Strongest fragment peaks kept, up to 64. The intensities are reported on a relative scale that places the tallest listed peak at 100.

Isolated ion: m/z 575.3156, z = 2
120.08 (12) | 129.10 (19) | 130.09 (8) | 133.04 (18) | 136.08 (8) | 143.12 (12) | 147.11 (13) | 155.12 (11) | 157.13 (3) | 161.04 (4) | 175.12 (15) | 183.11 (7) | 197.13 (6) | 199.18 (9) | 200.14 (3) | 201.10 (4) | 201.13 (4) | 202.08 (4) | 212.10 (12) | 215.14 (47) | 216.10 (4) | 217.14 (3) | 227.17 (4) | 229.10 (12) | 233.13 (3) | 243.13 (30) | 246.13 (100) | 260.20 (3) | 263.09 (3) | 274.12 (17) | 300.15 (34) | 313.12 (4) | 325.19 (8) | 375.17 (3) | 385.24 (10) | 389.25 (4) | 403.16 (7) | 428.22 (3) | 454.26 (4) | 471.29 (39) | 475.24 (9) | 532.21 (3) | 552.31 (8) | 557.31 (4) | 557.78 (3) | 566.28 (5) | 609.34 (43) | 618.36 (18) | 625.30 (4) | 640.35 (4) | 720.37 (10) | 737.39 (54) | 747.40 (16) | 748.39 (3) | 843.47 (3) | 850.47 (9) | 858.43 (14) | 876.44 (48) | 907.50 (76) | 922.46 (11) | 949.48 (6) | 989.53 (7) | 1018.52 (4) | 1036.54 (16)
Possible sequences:
- LEGLQGYTLR | 99%
Theoretical neutral mass: 1148.6190 Da | Bond coverage: 8 of 9 | Residues the ladder does not order: T8-L9
What each peak is: 136.08 = imm(Y) | 175.12 = y_1 | 215.14 = a_2 | 243.13 = b_2 | 300.15 = b_3 | 389.25 = y_3 | 552.31 = y_4 | 609.34 = y_5 | 720.37 = y_6-17 | 737.39 = y_6 | 850.47 = y_7 | 907.50 = y_8 | 1018.52 = y_9-18 | 1036.54 = y_9
Probably co-isolated: C[Carbamidomethyl]LEEFPNLK (2+), giving 147.11 = y_1 | 260.20 = y_2 | 274.12 = b_2 | 403.16 = b_3 | 471.29 = y_4 | 532.21 = b_4 | 618.36 = y_5 | 747.40 = y_6 | 876.44 = y_7 | 989.53 = y_8

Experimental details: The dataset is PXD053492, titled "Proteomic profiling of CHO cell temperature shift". Derived from Cricetulus griseus. Conditions of this sample: strain: CHO-K1 (monoclonal antibody producing); material: cells; medium: SFM-II; treatment: temperature shift to 31 °C. The peptides come from proteins digested with trypsin. The measurements used Orbitrap Eclipse as the mass spectrometer and HCD for fragmentation.